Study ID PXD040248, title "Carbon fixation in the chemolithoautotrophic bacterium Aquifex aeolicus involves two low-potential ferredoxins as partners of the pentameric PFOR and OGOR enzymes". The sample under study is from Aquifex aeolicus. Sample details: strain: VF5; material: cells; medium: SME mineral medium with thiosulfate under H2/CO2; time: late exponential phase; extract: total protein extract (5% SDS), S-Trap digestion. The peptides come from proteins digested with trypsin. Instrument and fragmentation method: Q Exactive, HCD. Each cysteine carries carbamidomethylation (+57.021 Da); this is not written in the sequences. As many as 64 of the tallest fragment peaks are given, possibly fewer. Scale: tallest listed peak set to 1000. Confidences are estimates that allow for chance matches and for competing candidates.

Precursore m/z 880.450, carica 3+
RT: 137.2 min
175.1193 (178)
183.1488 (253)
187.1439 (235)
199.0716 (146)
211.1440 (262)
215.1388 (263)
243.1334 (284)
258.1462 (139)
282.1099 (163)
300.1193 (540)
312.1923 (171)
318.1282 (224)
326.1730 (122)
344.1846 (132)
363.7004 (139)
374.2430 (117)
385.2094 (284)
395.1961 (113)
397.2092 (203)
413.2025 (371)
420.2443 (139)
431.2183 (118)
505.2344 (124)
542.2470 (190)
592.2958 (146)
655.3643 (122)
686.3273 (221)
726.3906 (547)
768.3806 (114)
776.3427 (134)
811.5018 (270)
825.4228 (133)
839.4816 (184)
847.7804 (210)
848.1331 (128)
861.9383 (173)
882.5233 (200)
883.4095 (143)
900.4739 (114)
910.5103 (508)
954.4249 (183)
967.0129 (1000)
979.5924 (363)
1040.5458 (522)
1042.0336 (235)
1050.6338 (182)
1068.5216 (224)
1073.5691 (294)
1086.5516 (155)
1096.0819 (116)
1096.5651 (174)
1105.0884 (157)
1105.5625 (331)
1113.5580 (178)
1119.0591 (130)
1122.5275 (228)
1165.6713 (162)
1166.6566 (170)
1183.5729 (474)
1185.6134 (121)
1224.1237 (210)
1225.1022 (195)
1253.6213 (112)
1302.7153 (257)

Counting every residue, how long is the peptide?
The peptide is 24 residues long.

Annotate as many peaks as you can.
374.2430: y3 +NLK | 811.5018: y7 | 882.5233: y8 +A | 979.5924: y9 +P | 1050.6338: y10 +A | 1165.6713: y11 +D | 1302.7153: y12 +H | 861.9383: y16++ | 967.0129: y18++ +PI | 1040.5458: y19++ +F | 1105.0884: y20++ +E | 318.1282: b3 +EST | 431.2183: b4 +L | 1096.0819: y20-H2O++ | 1096.5651: y20-NH3++ | 199.0716: b2-H2O | 300.1193: b3-H2O | 413.2025: b4-H2O | 542.2470: b5-H2O | 397.2092: PIAD internal

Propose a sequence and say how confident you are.
ESTLEFPIADAYHDAPAPLLNNLK (near certain)